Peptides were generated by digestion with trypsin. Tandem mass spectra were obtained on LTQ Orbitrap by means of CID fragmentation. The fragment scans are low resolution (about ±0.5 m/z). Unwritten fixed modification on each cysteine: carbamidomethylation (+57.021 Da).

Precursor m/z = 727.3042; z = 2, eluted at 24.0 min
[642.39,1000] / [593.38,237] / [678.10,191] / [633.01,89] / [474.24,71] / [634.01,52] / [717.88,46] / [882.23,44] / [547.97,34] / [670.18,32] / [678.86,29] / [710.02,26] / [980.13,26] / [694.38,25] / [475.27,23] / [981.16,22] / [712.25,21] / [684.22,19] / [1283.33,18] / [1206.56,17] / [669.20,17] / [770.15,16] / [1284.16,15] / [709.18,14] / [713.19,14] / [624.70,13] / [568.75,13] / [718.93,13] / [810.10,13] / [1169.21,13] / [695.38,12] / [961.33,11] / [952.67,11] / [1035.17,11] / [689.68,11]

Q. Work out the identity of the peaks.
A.
474.24,y4
642.39,y10++
980.13,b8
633.01,y10-H2O++
882.23,b8-H3PO4
593.38,y10-H3PO4++ or y9++
475.27,y4 isotope

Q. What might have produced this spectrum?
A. VAPQQCS(ph)EPETK 0.98

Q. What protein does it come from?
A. Rab-like protein 6 (Rabl6, Q5U3K5), residues 496 to 507.